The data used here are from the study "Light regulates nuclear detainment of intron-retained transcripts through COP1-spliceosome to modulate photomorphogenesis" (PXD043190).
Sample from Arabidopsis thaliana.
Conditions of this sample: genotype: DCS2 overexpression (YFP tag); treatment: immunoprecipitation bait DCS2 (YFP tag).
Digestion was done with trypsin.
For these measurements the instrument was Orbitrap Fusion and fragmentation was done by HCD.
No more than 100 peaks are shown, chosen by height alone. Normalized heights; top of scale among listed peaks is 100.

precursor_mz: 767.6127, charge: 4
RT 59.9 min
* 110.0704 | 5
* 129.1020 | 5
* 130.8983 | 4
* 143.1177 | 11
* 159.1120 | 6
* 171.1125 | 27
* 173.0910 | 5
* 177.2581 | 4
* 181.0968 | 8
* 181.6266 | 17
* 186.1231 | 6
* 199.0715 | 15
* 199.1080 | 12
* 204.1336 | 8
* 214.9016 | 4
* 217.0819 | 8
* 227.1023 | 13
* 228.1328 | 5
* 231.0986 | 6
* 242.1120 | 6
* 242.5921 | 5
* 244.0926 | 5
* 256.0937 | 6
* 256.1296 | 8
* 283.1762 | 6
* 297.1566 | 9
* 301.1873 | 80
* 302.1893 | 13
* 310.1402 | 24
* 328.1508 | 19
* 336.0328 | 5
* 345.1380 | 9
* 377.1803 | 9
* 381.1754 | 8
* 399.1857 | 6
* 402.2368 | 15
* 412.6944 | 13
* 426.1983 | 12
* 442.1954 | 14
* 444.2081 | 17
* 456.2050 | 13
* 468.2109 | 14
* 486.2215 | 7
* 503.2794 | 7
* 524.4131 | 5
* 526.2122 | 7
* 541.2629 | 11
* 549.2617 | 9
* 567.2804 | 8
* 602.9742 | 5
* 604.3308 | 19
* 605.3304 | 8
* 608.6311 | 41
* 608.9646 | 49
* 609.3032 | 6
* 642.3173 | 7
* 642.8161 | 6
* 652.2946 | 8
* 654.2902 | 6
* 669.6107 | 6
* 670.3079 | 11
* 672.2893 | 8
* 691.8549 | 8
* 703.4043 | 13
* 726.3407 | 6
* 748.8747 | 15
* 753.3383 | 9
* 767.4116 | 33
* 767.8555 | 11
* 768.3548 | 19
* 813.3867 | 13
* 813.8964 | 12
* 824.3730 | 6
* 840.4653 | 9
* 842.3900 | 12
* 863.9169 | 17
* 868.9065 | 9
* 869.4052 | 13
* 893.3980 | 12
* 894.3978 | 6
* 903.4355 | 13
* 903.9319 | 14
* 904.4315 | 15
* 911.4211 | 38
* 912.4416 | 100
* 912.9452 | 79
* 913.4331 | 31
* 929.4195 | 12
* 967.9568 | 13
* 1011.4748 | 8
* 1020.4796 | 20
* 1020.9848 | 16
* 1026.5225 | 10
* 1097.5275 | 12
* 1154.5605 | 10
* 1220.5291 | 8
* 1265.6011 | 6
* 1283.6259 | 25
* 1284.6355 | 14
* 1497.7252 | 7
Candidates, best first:
* VAGSEPETASVSEPTENVEQDAHVTTTPGK | 99%
Precursor error: -1.6 ppm
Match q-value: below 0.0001
Precursor neutral mass: 3066.422 Da
Order not shown by the fragments: V1-A2, S4-E5, T8-A9, S12-E13, E19-Q20, D21-A22, G29-K30
Identified fragments:
imm. H	110.0704
y1-H2O	129.1020
a2	143.1177
b2	171.1125
int(TA)	173.0910
int(PT-H2O)	181.0968
y2-H2O	186.1231
int(SE-H2O)	199.0715
int(PT)	199.1080
y2	204.1336
int(SE)	217.0819
int(EP)	227.1023
b3	228.1328
int(ET)	231.0986
int(EN)	244.0926
int(TPG)	256.1296
y3-H2O	283.1762
b4-H2O	297.1566
y3	301.1873
y3 M+1	302.1893
int(PET-H2O)	310.1402
int(PET)	328.1508
int(TEN)	345.1380
int(PETA)	399.1857
y4	402.2368
b5-H2O	426.1983
int(PTEN)	442.1954
b5	444.2081
int(PETAS)	486.2215
y5	503.2794
b6	541.2629
y6	604.3308
y6 M+1	605.3304
y17+++	608.6311
y17+++ M+1	608.9646
y17+++ M+2	609.3032
y12++	642.3173
y12++ M+1	642.8161
b7-H2O	652.2946
b7	670.3079
y13++	691.8549
y7	703.4043
y14++	748.8747
b8-H2O	753.3383
y15++	813.3867
b9-H2O	824.3730
y8	840.4653
b9	842.3900
y16++	863.9169
y17-H2O++	903.4355
y17-H2O++ M+1	903.9319
y17-H2O++ M+2	904.4315
b10-H2O	911.4211
y17++	912.4416
y17++ M+1	912.9452
b10	929.4195
y18-H2O++	967.9568
y19-H2O++	1011.4748
y19++	1020.4796
y19++ M+1	1020.9848
y10	1026.5225
b12-H2O	1097.5275
y12-H2O	1265.6011
y12	1283.6259
y12 M+1	1284.6355